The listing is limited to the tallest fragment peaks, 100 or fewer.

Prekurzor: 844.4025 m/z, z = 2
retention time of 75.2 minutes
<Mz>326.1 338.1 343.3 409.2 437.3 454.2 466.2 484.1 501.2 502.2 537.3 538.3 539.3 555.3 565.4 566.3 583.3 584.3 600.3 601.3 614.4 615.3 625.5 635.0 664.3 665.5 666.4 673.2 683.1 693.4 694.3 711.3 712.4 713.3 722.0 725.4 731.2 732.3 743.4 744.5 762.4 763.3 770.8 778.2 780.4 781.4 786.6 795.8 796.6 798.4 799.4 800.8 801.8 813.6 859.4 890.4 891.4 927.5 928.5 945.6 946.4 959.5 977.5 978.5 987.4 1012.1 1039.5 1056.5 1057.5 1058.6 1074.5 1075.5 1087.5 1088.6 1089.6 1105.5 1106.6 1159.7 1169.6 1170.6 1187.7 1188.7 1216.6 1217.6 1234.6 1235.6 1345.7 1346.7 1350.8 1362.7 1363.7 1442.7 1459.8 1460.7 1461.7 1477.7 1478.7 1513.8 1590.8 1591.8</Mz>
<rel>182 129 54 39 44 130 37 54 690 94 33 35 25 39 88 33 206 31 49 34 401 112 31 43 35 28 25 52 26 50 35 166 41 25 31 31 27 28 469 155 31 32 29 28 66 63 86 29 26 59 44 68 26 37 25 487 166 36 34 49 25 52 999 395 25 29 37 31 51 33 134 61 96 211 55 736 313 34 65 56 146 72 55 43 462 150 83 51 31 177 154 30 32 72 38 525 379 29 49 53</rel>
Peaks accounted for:
338.1 → y2 +YR
501.2 → y3 +Y
614.4 → y4 +I
743.4 → y5 +E
890.4 → y6 +F
977.5 → y7 +S
1105.5 → y8 +Q
1234.6 → y9 +E
1362.7 → y10 +Q
1477.7 → y11 +D
1590.8 → y12 +L
326.1 → b3 +PLD
454.2 → b4 +Q
583.3 → b5 +E
711.3 → b6 +Q
798.4 → b7 +S
945.6 → b8 +F
1074.5 → b9 +E
1187.7 → b10 +I
1350.8 → b11 +Y
1513.8 → b12 +Y
725.4 → y5-H2O
959.5 → y7-H2O
1087.5 → y8-H2O
1216.6 → y9-H2O
1345.7 → y10-NH3
1459.8 → y11-H2O
1460.7 → y11-NH3
437.3 → b4-NH3
565.4 → b5-H2O
693.4 → b6-H2O
780.4 → b7-H2O
927.5 → b8-H2O
1056.5 → b9-H2O
1057.5 → b9-NH3
1169.6 → b10-H2O
555.3 → a5
502.2 → y3 13C
584.3 → b5 13C
615.3 → y4 13C
712.4 → b6 13C
744.5 → y5 13C
891.4 → y6 13C
946.4 → b8 13C
978.5 → y7 13C
1058.6 → b9-NH3 13C
1075.5 → b9 13C
1106.6 → y8 13C
1188.7 → b10 13C
1235.6 → y9 13C
1346.7 → y10-NH3 13C
1363.7 → y10 13C
1461.7 → y11-NH3 13C
1478.7 → y11 13C
1591.8 → y12 13C
Leading candidate: PLDQEQSFEIYYR
Confidence in the match: 99%
Modified residues: none
Monoisotopic mass: 1686.7890 Da
Error: +0.9 ppm
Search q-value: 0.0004
Protein: Uncharacterized protein (mhp385, Q600R9)

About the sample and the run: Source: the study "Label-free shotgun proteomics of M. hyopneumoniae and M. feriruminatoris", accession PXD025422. The study's record names Mesomycoplasma hyopneumoniae 232 and Mycoplasma feriruminatoris. Proteolytic enzyme: trypsin. The spectra come from LTQ Orbitrap Velos, and fragmentation was by CID. MS2 resolution: low (0.5 m/z tolerance).